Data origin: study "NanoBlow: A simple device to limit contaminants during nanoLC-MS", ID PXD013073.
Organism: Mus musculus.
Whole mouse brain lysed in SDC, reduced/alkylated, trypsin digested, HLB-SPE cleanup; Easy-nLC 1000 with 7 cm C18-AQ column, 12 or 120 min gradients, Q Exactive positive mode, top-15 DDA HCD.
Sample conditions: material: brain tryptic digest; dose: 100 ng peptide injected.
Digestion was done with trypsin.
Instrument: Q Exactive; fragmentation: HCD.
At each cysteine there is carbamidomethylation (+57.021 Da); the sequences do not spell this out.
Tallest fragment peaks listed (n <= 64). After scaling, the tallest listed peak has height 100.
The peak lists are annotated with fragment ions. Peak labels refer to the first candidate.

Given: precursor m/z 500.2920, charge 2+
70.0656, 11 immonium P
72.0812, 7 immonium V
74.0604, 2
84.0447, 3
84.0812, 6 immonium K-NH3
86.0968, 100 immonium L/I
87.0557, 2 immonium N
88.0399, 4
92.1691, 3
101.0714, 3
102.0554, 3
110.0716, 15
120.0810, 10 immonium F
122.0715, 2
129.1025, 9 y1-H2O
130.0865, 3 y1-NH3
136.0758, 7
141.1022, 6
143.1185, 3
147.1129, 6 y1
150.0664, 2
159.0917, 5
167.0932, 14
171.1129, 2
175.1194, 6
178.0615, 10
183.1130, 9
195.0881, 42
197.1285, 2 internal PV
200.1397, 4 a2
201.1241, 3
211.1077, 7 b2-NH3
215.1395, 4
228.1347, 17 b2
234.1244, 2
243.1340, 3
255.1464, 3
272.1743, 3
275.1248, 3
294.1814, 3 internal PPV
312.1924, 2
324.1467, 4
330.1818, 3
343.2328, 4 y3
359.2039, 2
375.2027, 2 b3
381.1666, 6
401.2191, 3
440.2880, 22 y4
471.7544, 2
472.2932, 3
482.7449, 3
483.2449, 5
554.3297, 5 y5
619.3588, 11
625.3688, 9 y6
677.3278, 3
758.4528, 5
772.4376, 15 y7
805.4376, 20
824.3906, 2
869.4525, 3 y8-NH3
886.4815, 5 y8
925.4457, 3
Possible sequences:
1) LNFANPPVK	secure, 99%
Mods: none | Elemental formula: C47H74N12O12 | Share of listed intensity explained: 51% | Bond coverage: 7 of 8 | Source protein: Dual specificity mitogen-activated protein kinase kinase 4 (Map2k4, P47809) | Location: 44-52
Looks chimeric with: GHWFLSPR (2+), giving 175.1194 (y1) | 195.0881 (b2) | 272.1743 (y2) | 359.2039 (y3) | 381.1666 (b3) | 619.3588 (y5) | 805.4376 (y6)